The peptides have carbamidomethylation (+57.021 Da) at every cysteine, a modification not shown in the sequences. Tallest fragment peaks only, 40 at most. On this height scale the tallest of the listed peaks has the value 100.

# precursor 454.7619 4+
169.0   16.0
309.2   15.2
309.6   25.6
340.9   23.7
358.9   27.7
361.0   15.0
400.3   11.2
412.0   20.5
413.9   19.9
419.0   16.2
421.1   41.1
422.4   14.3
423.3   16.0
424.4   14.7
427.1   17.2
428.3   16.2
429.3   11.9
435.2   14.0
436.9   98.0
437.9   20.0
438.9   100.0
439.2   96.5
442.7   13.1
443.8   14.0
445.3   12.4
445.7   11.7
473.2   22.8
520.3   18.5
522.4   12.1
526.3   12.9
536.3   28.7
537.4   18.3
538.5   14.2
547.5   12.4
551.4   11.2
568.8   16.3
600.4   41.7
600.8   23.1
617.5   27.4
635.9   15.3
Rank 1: NREM(+15.99)PVKVTKPVFVR
Reliability: confident, 99%
Chemical formula: C81H138N24O21S | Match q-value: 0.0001 | Species: Escherichia coli
Ion assignments:
600.4  b10²⁺
421.1  y3
536.3  b9²⁺
617.5  y5
473.2  y8²⁺ or y12³⁺
520.3  y4
400.3  b3

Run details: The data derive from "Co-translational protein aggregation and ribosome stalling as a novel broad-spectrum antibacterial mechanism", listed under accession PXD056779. Organism: Escherichia coli. Sample conditions: material: cells. Digestion was done with trypsin. Spectra were acquired on LTQ Orbitrap Elite. Fragments were measured at unit resolution, so match them within 0.5 m/z.